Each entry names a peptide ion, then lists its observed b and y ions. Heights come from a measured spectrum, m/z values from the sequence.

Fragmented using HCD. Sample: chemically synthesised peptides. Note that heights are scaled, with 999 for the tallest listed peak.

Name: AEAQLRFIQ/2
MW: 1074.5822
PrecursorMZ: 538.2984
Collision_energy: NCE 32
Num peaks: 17
147.076 420 y1
201.087 739 b2
260.160 70 y2
272.124 120 b3
335.188 60 b6++
400.183 50 b4
407.229 20 y3
408.722 30 b7++
513.267 20 b5
563.330 250 y4
669.368 200 b6
676.414 450 y5
804.473 390 y6
816.436 410 b7
875.510 999 y7
929.520 320 b8
1004.552 40 y8

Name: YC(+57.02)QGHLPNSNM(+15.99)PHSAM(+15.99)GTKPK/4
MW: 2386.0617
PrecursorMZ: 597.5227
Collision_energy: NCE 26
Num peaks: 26
244.166 133 y2
323.624 178 b5++
324.101 333 b2
380.166 200 b6++
428.692 44 b7++
485.714 22 b8++
511.238 44 y14+++
535.277 44 y10++
543.589 644 y15+++
547.230 22 b14+++
581.284 111 y16+++
608.794 22 y11++
626.970 89 y17+++
645.977 222 y18+++
646.240 311 b5
665.816 44 y12++
688.663 999 y19+++
709.332 111 y13++
742.007 799 y20+++
748.402 44 y7
759.324 333 b6
766.353 111 y14++
814.880 710 y15++
835.434 44 y8
871.422 67 y16++
1069.546 67 y10

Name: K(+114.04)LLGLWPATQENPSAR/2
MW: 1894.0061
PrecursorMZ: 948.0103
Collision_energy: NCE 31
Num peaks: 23
175.119 20 y1
356.229 70 b2
430.241 80 y4
469.313 170 b3
497.298 10 b8++
526.335 60 b4
535.765 20 y10++
544.284 60 y5
628.805 20 y11++
639.419 180 b5
673.326 30 y6
770.399 10 y14++
801.385 50 y7
825.498 260 b6
902.433 40 y8
973.470 40 y9
993.588 10 b8
1070.522 999 y10
1256.602 390 y11
1369.686 50 y12
1426.707 250 y13
1539.791 170 y14
1652.875 20 y15

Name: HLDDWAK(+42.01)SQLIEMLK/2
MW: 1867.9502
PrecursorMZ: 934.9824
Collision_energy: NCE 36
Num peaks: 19
147.113 490 y1
251.150 999 b2
260.197 420 y2
366.177 170 b3
391.237 170 y3
454.717 649 b7++
481.204 569 b4
498.233 90 b8++
520.280 270 y4
618.804 320 b10++
633.364 290 y5
667.283 410 b5
738.321 480 b6
908.426 659 b7
961.539 140 y8
995.458 130 b8
1123.517 739 b9
1236.601 589 b10
1478.727 130 b12

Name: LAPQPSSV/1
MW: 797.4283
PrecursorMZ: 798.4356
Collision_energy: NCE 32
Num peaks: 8
205.118 40 y2
282.181 20 b3
292.150 40 y3
389.203 999 y4
410.240 30 b4
517.262 30 y5
614.314 330 y6
685.352 30 y7

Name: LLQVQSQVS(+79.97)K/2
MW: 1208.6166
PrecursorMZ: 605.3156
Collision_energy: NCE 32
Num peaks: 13
147.113 190 y1
227.175 919 b2
314.111 240 y2
355.234 999 b3
413.180 60 y3
454.302 130 b4
548.774 40 y9++
582.361 50 b5
628.270 490 y5
756.329 80 y6
855.397 669 y7
983.456 140 y8
1096.540 80 y9

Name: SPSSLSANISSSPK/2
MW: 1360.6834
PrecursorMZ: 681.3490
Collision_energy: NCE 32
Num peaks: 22
147.113 30 y1
185.092 390 b2
244.166 230 y2
272.124 180 b3
331.198 110 y3
359.156 120 b4
418.230 80 y4
472.240 90 b5
502.275 10 y10++
505.262 220 y5
559.272 30 b6
618.346 90 y6
630.309 20 b7
637.833 220 y13++
732.389 190 y7
744.352 20 b8
803.426 320 y8
857.436 20 b9
890.458 999 y9
1003.542 320 y10
1090.574 320 y11
1177.606 420 y12